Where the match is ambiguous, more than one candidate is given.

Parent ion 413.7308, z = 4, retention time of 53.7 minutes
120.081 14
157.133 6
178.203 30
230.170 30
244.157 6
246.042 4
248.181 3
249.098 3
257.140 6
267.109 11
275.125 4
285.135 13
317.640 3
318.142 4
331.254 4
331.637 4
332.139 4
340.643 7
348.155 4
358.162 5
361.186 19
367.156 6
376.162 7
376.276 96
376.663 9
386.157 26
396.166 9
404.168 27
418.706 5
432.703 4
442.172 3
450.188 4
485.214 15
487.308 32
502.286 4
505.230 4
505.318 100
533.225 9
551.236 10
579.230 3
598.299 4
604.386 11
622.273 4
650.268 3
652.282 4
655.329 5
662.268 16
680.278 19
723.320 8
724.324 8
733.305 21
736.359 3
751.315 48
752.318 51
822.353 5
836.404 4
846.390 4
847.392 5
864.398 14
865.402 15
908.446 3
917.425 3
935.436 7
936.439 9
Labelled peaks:
505.318: y2
376.276: y1
751.315: b6
487.308: y2-H2O
230.170: whole tag
404.168: b3
386.157: b3-H2O
733.305: b6-H2O
680.278: b5
662.268: b5-H2O
485.214: int HFEA
865.402: b7 13C
864.398: b7
120.081: Imm-F
285.135: int HF
604.386: y3
267.109: b2
551.236: b4
533.225: b4-H2O
723.320: a6
340.643: b5^2
376.162: b6^2
935.436: b8
367.156: b6-H2O^2
244.157: y2-H2O^2
257.140: int HF-CO
275.125: int HH
836.404: a7
348.155: int FEA
331.637: b5-H2O^2
846.390: b7-H2O
432.703: b7^2
652.282: a5
249.098: b2-H2O
917.425: b8-H2O
Ranked matches:
  EHHFEAIALVEK[+229.1629] (confidence 0.99)
Molecular formula: C73[13C]4H119N18[15N]O21
Monoisotopic mass: 1650.8932 Da
Share of listed intensity explained: 73%
Bonds covered: 10 of 11
Protein match: Aflatoxin B1 aldehyde reductase member 2 (Akr7a2, Q8CG76)
Species: Mus musculus
Measured neutral mass: 1650.894 Da
Order taken from the database: E1-H2

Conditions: The sample analysed here came from Mus musculus. Sample details: run type: fraction series; material: liver; genotype: Hlcs floxed; time: 24 h fasted; tmt mix: eGFP-injected control and iCre-injected Hlcs liver knockout; fraction: 17. The digesting enzyme was trypsin. Spectra were recorded on Orbitrap Fusion Lumos using HCD fragmentation.